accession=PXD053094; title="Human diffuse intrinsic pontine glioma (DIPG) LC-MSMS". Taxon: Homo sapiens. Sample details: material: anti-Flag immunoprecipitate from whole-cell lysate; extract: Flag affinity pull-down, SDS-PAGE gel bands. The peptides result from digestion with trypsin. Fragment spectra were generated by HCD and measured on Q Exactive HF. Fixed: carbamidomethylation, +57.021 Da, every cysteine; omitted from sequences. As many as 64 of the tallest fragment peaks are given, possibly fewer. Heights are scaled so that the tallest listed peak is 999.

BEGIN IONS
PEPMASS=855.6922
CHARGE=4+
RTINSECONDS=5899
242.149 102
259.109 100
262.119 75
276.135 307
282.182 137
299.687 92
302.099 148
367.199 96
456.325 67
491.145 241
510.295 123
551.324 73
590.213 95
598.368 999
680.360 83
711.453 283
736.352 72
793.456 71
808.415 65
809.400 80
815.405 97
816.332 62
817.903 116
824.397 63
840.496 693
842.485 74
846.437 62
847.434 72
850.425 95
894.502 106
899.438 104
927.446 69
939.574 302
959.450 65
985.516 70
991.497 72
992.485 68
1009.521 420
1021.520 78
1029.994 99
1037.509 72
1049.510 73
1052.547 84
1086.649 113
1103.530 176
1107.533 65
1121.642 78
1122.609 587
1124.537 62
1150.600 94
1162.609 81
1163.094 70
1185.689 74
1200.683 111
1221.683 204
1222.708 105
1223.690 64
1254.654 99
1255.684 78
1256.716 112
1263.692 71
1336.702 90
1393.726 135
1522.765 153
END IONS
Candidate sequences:
1. FQPALLDLSTVEDHNTQYFNFVELPAAALR (high, 90%)
PTMs: none | Molecular formula: C157H235N39O47 | Error: +5.8 ppm | Explained intensity: 38% | Cleavages seen: 7 of 29 | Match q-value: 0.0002 | Protein match: Protein O-linked-mannose beta-1,4-N-acetylglucosaminyltransferase 2 (POMGNT2, Q8NAT1) | Measured neutral mass: 3418.740 Da | Order not shown by the fragments: F1-Q2, P3-F19, P25-R30
Matched peaks: 259.109 (b2-NH3), 276.135 (b2), 282.182 (int. PAL), 299.687 (y6++), 510.295 (int. PALLD), 598.368 (y6), 711.453 (y7), 840.496 (y8), 939.574 (y9), 1086.649 (y10), 1200.683 (y11), 1522.765 (b27-NH3++)